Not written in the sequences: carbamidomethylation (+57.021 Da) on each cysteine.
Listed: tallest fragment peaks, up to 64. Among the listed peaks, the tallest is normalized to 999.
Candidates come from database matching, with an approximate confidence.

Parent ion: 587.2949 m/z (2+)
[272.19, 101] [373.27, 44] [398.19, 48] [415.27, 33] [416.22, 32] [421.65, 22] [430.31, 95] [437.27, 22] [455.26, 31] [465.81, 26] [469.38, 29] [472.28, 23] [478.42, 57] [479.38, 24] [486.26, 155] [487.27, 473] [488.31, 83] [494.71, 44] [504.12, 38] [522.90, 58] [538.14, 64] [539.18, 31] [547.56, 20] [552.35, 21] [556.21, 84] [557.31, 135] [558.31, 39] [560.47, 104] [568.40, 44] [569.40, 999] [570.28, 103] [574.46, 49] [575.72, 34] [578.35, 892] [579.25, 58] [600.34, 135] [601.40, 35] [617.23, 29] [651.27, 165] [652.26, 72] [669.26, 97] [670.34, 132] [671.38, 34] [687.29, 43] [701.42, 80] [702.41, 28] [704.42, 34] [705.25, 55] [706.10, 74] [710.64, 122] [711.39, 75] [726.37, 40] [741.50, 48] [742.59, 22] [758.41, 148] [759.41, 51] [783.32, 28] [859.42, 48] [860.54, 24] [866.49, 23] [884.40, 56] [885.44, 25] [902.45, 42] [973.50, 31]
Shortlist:
* QVSTSPTNSPR, confident, 99%
Modifications: none | Theoretical neutral mass: 1172.5786 Da | Mass error: -2.8 ppm | Matched intensity: 38% | Precursor neutral mass: 1172.575 Da
Fragment matches:
y2: 272.19
b4-H2O: 398.19
y8^2: 430.31
y4-H2O: 455.26
b5-NH3: 486.26
y5-H2O: 556.21
y5-NH3: 557.31
y5-NH3 M+1: 558.31
y5: 574.46
precursor-H2O^2: 578.35
b6: 600.34
b6 M+1: 601.40
b7: 701.42
b7 M+1: 702.41
y7: 758.41
y7 M+1: 759.41
y8: 859.42
y8 M+1: 860.54
b9-H2O: 884.40
b9: 902.45

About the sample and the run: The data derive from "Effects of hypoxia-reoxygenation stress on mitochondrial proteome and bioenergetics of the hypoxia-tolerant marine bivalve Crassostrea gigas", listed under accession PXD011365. Organism: Magallana gigas. The sample: material: gill mitochondria; extract: phosphoprotein-enriched mitochondrial proteins. The peptides come from proteins digested with trypsin. Fragment tolerance: 0.5 m/z.